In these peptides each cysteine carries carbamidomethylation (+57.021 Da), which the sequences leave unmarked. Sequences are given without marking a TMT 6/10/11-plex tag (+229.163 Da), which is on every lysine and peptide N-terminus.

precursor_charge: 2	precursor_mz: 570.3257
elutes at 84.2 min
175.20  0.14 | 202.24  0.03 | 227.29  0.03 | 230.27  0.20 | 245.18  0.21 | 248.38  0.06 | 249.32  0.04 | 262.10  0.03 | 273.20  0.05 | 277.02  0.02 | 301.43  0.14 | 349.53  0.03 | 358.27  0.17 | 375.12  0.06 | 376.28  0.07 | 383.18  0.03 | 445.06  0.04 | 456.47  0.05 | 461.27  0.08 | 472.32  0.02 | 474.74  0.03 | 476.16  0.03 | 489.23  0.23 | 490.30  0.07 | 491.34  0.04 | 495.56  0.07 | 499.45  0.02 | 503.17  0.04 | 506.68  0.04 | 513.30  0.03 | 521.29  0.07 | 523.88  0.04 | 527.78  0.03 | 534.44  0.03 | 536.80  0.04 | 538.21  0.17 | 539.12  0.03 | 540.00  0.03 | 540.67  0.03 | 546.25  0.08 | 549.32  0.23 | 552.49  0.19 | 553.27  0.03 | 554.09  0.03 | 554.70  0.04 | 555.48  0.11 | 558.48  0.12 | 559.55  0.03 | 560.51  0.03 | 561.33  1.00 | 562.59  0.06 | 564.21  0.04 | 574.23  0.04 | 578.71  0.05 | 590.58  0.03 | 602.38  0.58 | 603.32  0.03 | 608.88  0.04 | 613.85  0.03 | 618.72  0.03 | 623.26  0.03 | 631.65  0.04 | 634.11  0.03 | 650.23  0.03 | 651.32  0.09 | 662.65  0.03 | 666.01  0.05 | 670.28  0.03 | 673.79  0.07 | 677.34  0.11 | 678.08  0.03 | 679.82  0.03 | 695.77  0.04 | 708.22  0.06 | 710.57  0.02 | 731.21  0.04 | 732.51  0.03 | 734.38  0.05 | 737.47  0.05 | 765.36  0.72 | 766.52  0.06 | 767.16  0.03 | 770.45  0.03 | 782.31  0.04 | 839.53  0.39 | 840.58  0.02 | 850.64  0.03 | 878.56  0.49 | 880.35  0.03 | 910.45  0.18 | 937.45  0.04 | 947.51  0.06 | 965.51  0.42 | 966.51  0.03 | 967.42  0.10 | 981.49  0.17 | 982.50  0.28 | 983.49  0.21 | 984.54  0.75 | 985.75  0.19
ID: AGMIYLSR
Posterior probability: 0.99
Mods: only the fixed ones
Intensity explained: 50%
Bond coverage: 7 of 7
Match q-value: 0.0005
Protein match: Dynein heavy chain 8 (PAPYR_5947, A0ABQ8ULL9)
Position in protein: 1868-1875
Protein's organism: Paratrimastix pyriformis
Fragment ions: 175.20 (y1) | 245.18 (y2-NH3) | 262.10 (y2) | 273.20 (a1) | 301.43 (b1) | 358.27 (b2) | 375.12 (y3) | 461.27 (a3) | 489.23 (b3) | 490.30 (b3 13C) | 538.21 (y4) | 539.12 (y4 13C) | 561.33 (precursor-H2O(2+)) | 602.38 (b4) | 603.32 (b4 13C) | 651.32 (y5) | 765.36 (b5) | 766.52 (b5 13C) | 839.53 (y7) | 840.58 (y7 13C) | 878.56 (b6) | 947.51 (b7-H2O) | 965.51 (b7) | 966.51 (b7 13C)

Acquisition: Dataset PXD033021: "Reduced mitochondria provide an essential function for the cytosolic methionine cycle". The biological source of the sample is Paratrimastix pyriformis. Experimental condition: material: cells; tmt channels: differential centrifugation subcellular fractions (LOPIT). The proteins had been digested by trypsin. Recorded with CID fragmentation (instrument: Orbitrap Fusion). Low-resolution MS/MS; allow 0.5 m/z on fragment masses.